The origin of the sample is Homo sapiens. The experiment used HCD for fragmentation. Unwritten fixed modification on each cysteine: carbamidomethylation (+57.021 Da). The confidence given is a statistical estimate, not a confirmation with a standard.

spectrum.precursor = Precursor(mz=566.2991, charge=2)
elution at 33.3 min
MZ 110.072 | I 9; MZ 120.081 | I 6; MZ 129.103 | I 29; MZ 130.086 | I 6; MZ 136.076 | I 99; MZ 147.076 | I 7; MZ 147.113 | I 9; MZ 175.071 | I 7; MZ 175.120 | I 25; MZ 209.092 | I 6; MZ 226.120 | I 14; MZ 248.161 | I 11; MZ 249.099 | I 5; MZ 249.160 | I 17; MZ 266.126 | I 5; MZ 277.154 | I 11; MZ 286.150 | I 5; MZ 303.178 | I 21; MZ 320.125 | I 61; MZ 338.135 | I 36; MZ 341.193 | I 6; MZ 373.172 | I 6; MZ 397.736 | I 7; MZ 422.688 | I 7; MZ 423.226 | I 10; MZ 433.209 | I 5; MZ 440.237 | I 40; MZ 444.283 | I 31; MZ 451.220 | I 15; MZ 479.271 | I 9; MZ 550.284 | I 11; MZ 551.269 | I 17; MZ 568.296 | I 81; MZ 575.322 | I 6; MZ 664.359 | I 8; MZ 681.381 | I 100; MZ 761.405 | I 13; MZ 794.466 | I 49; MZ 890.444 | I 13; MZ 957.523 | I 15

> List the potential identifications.
SSYLIQHQR (99%)

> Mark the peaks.
110.072 immonium H; 136.076 immonium Y; 147.076 a2; 175.071 b2; 175.120 y1; 249.160 internal-YL-CO; 266.126 internal-QH; 277.154 internal-YL; 286.150 y2-NH3; 303.178 y2; 320.125 b3-H2O; 338.135 b3; 341.193 y5 2+; 397.736 y6 2+; 423.226 a4; 433.209 b4-H2O; 440.237 y3; 451.220 b4; 479.271 y7 2+; 550.284 y4-H2O; 551.269 y4-NH3; 568.296 y4; 664.359 y5-NH3; 681.381 y5; 794.466 y6; 957.523 y7

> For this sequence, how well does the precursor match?
With a calculated m/z of 566.2989, the error comes to +0.3 ppm.

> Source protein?
Endothelial zinc finger protein induced by tumor necrosis factor alpha (ZNF71, Q9NQZ8), residues 338 to 346 (not unique: other genes encoding it, 1).

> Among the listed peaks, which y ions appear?
y1, y2, y3, y4, y5, y6 and y7.

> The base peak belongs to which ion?
The signal at m/z 681.381 is annotated y5: the last 5 residues (IQHQR), charge 1+.